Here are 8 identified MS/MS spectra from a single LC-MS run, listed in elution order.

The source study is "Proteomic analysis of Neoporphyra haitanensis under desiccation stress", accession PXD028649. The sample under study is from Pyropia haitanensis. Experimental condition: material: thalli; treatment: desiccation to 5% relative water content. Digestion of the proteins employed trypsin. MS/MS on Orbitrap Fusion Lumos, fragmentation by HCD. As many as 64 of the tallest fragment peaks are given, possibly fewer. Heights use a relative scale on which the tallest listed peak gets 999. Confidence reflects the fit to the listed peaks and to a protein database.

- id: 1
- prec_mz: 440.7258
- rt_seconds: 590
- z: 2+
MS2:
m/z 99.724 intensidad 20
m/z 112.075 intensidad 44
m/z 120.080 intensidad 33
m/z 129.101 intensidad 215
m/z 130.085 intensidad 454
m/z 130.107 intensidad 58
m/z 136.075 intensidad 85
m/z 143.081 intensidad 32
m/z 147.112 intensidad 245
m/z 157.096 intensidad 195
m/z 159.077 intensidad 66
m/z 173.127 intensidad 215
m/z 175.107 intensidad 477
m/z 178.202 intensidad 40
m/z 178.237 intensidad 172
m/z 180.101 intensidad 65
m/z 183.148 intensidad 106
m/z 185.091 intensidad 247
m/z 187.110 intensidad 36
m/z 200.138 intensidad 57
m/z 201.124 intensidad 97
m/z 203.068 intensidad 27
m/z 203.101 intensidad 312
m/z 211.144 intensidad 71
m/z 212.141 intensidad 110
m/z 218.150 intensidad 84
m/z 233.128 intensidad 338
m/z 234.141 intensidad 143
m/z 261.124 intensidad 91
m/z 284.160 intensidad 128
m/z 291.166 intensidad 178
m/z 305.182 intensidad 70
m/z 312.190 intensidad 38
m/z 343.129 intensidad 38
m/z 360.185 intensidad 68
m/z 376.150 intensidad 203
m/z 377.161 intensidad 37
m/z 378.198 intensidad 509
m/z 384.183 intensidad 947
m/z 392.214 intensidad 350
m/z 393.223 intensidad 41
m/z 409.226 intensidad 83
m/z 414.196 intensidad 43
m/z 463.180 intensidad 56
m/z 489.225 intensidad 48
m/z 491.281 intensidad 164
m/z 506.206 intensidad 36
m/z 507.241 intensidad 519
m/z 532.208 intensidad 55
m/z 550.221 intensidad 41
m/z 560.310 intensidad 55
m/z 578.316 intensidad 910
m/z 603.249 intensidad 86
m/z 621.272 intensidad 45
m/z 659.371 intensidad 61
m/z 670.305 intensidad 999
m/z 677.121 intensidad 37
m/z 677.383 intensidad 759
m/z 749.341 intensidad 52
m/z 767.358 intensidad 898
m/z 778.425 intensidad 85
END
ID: IPYDSSAK
Certainty: secure, 99%
Fragment assignments:
- y1, 147.112
- y2, 218.150
- y3, 305.182
- y4, 392.214
- y5, 507.241
- y6, 670.305
- y7, 767.358
- y7++, 384.183
- b2, 211.144
- y1-H2O, 129.101
- y1-NH3, 130.085
- y2-H2O, 200.138
- y2-NH3, 201.124
- y7-H2O, 749.341
- a2, 183.148
- internal SA, 159.077
- internal DS, 203.068
- internal PY-CO, 233.128
- internal PY, 261.124
- internal PYD, 376.150
- internal PYDS, 463.180
- imm(Y), 136.075
- y1-H2O 13C, 130.107
Likely also present: TTVSISGSK, charge 2, m/z 440.24; its peaks: b2 203.101, y3 291.166, y4 378.198, y5 491.281, y6 578.316, y7 677.383

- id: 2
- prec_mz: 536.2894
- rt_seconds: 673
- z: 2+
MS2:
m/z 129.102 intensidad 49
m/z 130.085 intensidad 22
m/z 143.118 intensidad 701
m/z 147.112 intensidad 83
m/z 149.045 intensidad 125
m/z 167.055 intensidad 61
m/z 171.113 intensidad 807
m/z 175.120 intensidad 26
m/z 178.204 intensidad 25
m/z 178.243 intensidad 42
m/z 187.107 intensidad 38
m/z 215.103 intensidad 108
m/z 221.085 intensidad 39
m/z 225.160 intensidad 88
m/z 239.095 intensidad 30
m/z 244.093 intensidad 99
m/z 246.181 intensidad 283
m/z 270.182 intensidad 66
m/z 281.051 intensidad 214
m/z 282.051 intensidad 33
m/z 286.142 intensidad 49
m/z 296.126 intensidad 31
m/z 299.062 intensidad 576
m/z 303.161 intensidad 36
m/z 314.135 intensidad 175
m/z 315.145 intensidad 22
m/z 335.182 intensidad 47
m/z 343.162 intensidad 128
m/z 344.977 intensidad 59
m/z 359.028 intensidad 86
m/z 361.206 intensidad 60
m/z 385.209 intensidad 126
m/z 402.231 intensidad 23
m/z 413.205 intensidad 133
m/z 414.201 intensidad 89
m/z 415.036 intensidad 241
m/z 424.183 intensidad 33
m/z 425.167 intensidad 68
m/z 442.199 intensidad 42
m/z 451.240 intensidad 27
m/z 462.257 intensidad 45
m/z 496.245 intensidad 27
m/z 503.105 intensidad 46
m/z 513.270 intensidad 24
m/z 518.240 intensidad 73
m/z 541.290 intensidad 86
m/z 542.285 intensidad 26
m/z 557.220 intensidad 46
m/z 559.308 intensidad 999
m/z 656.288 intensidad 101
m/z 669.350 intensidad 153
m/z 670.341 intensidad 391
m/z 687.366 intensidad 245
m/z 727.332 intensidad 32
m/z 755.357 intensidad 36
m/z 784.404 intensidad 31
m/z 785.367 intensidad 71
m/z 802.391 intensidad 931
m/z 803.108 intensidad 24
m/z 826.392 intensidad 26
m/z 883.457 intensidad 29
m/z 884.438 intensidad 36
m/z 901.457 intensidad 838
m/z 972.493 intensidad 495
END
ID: VAVDQPTDVK
Certainty: secure, 99%
Fragment assignments:
- y1, 147.112
- y2, 246.181
- y3, 361.206
- y4, 462.257
- y5, 559.308
- y6, 687.366
- y7, 802.391
- y8, 901.457
- y8++, 451.240
- y9, 972.493
- b2, 171.113
- b3, 270.182
- b4, 385.209
- b5, 513.270
- b8, 826.392
- y1-H2O, 129.102
- y1-NH3, 130.085
- y5-H2O, 541.290
- y5-NH3, 542.285
- y6-H2O, 669.350
- y6-NH3, 670.341
- y6-H2O++, 335.182
- y7-NH3, 785.367
- y8-H2O, 883.457
- y8-NH3, 884.438
- b5-NH3, 496.245
- a2, 143.118
- internal VD-CO, 187.107
- internal VD, 215.103
- internal DQ, 244.093
- internal AVD, 286.142
- internal PTD-H2O, 296.126
- internal PTD, 314.135
- internal VDQ, 343.162
- internal PTDV, 413.205
- internal AVDQ, 414.201

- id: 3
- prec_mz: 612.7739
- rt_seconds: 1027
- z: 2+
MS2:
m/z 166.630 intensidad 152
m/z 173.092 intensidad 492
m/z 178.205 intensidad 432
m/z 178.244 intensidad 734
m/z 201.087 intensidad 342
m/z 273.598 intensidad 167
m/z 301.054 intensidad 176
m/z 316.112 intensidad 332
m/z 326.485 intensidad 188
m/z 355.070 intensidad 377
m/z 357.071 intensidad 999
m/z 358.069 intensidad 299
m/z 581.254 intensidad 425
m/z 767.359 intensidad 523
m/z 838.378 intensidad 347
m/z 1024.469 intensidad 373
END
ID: AEDAASVGFDDK
Certainty: probable, 90%
Fragment assignments:
- y5, 581.254
- y7, 767.359
- y8, 838.378
- y10, 1024.469
- b2, 201.087
- b3, 316.112
- a2, 173.092

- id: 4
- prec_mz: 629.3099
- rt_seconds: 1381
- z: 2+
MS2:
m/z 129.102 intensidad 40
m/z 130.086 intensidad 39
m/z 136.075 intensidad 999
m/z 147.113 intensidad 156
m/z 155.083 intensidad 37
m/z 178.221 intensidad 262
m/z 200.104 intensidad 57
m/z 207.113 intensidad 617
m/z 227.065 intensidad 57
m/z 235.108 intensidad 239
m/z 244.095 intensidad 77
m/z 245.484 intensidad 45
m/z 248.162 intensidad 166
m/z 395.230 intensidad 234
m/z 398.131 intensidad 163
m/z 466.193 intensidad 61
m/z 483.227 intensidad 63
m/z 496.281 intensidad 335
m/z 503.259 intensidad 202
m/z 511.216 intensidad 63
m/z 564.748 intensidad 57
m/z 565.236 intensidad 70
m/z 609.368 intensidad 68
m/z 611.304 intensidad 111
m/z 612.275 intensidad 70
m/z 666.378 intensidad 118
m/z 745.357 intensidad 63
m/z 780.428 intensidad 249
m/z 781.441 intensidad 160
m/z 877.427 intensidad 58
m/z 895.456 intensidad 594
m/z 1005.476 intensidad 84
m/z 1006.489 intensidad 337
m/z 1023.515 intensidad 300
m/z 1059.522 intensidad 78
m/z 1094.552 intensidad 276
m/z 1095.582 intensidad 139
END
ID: YAQDNGLTFTK
Certainty: secure, 99%
Fragment assignments:
- y1, 147.113
- y2, 248.162
- y3, 395.230
- y4, 496.281
- y5, 609.368
- y6, 666.378
- y7, 780.428
- y8, 895.456
- y9, 1023.515
- y10, 1094.552
- b2, 235.108
- y1-H2O, 129.102
- y1-NH3, 130.086
- y9-NH3, 1006.489
- y9-H2O++, 503.259
- a2, 207.113
- internal AQ, 200.104
- internal QD, 244.095
- imm(Y), 136.075

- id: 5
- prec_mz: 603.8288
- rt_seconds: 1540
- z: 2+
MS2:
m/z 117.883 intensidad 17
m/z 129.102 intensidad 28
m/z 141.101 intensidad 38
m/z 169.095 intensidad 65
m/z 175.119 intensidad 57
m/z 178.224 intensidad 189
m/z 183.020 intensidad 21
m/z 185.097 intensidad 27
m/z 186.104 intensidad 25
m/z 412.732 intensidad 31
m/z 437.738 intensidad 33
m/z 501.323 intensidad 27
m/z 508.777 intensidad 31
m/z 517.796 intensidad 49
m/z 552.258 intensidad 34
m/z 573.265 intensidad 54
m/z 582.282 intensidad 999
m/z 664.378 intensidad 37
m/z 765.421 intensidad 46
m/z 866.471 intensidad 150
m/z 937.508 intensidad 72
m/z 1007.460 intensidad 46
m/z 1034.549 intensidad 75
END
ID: ATPATTYLAAAR
Certainty: secure, 99%
Fragment assignments:
- y1, 175.119
- y5, 501.323
- y6, 664.378
- y7, 765.421
- y8, 866.471
- y9, 937.508
- y10, 1034.549
- y10-H2O++, 508.777

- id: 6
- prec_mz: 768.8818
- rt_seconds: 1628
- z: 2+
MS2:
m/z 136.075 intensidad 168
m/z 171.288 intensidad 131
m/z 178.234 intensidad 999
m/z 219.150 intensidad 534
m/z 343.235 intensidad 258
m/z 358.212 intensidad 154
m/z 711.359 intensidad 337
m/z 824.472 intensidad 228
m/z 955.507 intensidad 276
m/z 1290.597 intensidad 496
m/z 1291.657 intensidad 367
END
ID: FVDGYMISSGHPVK
Certainty: probable, 90%
Fragment assignments:
- y3, 343.235
- y8, 824.472
- y9, 955.507
- y12, 1290.597
- a2, 219.150
- imm(Y), 136.075

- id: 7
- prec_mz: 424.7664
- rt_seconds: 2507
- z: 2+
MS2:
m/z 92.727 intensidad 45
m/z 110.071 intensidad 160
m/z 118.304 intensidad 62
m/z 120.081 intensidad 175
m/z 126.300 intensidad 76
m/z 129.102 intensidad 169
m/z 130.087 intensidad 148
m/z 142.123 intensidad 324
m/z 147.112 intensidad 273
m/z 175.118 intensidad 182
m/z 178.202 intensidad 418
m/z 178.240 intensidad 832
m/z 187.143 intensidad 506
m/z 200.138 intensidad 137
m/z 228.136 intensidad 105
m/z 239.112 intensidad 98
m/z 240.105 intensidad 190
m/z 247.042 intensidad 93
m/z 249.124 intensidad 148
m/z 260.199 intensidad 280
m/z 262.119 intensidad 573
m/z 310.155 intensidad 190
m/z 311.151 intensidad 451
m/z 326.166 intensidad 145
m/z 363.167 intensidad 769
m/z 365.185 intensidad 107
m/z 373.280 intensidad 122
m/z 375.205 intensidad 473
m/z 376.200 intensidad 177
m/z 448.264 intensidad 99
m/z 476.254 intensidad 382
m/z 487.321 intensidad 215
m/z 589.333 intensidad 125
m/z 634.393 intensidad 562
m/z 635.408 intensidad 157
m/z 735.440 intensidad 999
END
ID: ITFNLIK
Certainty: secure, 99%
Fragment assignments:
- y1, 147.112
- y2, 260.199
- y3, 373.280
- y4, 487.321
- y5, 634.393
- y6, 735.440
- b4, 476.254
- b5, 589.333
- y1-H2O, 129.102
- y1-NH3, 130.087
- a2, 187.143
- internal TFN, 363.167
- internal FNL, 375.205
- imm(F), 120.081

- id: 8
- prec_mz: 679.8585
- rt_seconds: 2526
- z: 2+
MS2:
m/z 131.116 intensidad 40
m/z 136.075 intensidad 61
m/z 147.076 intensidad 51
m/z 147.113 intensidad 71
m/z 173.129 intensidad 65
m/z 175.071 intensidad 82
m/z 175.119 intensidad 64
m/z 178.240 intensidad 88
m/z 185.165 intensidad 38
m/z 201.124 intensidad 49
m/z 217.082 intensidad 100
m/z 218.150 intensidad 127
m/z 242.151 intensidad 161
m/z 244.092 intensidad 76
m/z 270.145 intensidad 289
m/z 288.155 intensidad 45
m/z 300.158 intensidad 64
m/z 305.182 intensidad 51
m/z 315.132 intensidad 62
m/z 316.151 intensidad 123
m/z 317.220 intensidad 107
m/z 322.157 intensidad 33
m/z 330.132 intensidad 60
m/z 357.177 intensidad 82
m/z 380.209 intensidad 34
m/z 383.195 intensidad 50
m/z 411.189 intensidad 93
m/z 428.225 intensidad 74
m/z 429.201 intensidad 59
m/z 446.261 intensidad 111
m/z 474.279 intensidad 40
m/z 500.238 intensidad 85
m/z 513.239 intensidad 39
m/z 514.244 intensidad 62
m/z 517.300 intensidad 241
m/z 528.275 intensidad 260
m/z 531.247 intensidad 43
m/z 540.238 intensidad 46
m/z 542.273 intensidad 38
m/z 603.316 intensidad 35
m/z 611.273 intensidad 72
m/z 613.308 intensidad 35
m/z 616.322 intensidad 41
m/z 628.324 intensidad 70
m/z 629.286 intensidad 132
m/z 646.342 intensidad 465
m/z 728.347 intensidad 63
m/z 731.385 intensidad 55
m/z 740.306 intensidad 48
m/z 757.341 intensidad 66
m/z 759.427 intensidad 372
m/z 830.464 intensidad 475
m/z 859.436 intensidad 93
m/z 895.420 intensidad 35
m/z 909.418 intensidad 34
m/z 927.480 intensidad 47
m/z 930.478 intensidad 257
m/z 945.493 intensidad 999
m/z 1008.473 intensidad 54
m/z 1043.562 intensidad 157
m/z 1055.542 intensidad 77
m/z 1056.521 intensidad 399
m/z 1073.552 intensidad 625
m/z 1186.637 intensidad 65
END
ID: TDVLAQQEWLR
Certainty: probable, 90%
Fragment assignments:
- y1, 175.119
- y3, 474.279
- y4, 603.316
- y5, 731.385
- y6, 859.436
- y7, 930.478
- y8, 1043.562
- b2, 217.082
- b3, 316.151
- b6, 628.324
- a3, 288.155